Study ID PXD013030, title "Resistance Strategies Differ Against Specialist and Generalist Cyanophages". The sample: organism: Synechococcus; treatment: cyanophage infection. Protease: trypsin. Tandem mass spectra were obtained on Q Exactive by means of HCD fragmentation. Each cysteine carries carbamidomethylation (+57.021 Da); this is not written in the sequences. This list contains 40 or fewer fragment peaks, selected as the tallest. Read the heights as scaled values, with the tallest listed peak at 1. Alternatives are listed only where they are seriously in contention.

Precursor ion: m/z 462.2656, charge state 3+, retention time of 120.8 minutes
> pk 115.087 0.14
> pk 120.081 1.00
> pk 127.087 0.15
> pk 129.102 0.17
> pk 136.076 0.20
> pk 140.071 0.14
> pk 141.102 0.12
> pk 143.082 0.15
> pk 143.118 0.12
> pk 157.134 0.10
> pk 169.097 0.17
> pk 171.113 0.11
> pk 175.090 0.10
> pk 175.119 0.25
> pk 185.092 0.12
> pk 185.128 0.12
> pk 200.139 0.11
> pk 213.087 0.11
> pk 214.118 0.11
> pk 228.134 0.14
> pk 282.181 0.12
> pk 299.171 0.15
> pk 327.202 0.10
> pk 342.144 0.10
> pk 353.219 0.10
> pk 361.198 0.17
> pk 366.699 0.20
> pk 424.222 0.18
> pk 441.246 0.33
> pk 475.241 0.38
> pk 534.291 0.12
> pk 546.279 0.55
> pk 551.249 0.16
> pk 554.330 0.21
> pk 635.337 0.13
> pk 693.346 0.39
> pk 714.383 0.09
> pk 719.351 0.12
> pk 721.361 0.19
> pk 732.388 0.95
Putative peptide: AAAINIVPTSTGAAK
Probability correct: 99%
Other possibilities: none in contention
Modifications: none | Formula: C60H105N17O20 | Calculated mass: 1383.7722 Da | Mass error: +2.0 ppm | Explained intensity: 37% | Precursor neutral mass: 1383.775 Da
Matched peaks: 115.09 [a2]; 129.10 [y1-H2O]; 143.08 [b2]; 200.14 [y2-H2O]; 214.12 [b3]; 299.17 [int. AIN]; 327.20 [b4]; 366.70 [y8 2+]; 424.22 [b5-NH3]; 441.25 [b5]; 534.29 [y6]; 554.33 [b6]; 635.34 [y7]; 714.38 [y8-H2O]; 732.39 [y8]